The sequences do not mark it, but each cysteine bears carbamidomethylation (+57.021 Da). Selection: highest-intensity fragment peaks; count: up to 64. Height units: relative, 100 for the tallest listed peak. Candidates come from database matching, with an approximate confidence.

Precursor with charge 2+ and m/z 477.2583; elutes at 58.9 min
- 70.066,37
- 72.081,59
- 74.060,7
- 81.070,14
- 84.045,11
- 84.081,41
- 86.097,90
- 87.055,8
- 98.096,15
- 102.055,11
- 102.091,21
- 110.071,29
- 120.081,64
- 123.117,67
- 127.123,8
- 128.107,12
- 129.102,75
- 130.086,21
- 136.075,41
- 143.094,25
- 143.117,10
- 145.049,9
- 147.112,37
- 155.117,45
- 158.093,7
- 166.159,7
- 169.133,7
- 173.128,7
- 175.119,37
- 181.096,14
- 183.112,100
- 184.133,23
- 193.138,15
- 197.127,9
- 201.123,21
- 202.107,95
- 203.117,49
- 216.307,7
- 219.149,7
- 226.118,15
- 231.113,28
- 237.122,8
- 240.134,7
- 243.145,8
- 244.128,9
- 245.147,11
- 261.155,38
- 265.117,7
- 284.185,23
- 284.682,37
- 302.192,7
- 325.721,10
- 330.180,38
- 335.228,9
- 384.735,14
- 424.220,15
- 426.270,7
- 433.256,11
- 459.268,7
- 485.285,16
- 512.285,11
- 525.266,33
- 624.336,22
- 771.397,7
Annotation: 147.112 = y1 +K; 261.155 = y2 +N; 424.220 = y3 +Y; 525.266 = y4 +T; 624.336 = y5 +V; 771.397 = y6 +F; 183.112 = b2 +[+26.0157]-VG; 330.180 = b3 +F; 129.102 = y1-18; 130.086 = y1-17; 243.145 = y2-18; 244.128 = y2-17; 512.285 = b5-18; 98.096 = a1; 155.117 = a2; 72.081 = V immonium; 74.060 = T immonium; 84.081 = K-17 immonium; 87.055 = N immonium; 120.081 = F immonium; 136.075 = Y immonium
Sequence: [+26.0157]-VGFVTYNK 90%
Calculated monoisotopic mass: 952.5018 Da
Explained intensity: 45%
Cleavages seen: 6 of 7
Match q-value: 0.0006
Taxon: Mus musculus
Residues whose order the peaks leave open: V1-G2

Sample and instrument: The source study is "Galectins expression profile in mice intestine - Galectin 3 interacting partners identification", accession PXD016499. The specimen is from Mus musculus. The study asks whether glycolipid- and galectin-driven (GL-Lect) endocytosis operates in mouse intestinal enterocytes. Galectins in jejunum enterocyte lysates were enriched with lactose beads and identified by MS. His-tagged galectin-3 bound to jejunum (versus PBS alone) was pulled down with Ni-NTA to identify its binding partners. The sample: strain: C57BL/6; material: jejunum enterocytes. The protease used was trypsin. Fragmentation type: HCD.